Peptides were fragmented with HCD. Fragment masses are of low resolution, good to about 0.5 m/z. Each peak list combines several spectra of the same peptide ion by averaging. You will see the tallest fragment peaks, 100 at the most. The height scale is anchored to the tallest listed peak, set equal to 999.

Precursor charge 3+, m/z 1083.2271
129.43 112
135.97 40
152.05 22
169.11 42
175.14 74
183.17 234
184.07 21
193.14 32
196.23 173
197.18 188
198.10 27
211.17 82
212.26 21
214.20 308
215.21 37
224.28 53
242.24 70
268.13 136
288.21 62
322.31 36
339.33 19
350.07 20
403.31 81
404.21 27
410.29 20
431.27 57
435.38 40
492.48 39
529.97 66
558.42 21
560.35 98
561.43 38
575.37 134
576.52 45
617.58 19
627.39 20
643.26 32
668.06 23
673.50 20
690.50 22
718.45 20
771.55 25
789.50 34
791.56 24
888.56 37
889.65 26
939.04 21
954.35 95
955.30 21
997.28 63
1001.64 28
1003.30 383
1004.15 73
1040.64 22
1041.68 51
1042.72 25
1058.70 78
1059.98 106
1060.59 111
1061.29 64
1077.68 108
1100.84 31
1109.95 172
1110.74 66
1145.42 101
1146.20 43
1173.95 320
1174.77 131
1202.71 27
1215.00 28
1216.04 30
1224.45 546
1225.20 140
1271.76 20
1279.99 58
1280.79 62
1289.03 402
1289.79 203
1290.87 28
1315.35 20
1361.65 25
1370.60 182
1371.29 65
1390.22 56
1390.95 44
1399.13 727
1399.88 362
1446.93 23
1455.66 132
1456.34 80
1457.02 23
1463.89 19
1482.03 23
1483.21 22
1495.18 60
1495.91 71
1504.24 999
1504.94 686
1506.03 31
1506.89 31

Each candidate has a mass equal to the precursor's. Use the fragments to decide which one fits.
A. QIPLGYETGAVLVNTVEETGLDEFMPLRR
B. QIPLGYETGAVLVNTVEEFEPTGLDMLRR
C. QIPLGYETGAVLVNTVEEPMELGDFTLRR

Selected: B, QIPLGYETGAVLVNTVEEFEPTGLDMLRR. Tally of matched b and y ions: 19 for A, 22 for B and 18 for C.

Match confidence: 0.99
Peak identities:
| m/z | ion |
|---|---|
| 175.14 | y1+ |
| 575.37 | y4+ |
| 690.50 | y5+ |
| 1058.70 | y9+ |
| 954.35 | y16++ |
| 1059.98 | y18++ |
| 1109.95 | y19++ |
| 1145.42 | y20++ |
| 1173.95 | y21++ |
| 1224.45 | y22++ |
| 1289.03 | y23++ |
| 1370.60 | y24++ |
| 1399.13 | y25++ |
| 1504.24 | y27++ |
| 242.24 | b2+ |
| 339.33 | b3+ |
| 214.20 | a2+ |
| 1003.30 | y17++ or y27+++ |
| 1455.66 | b14+ or y26++ |
| 135.97 | Y immonium |
| 576.52 | y4+ iso1 |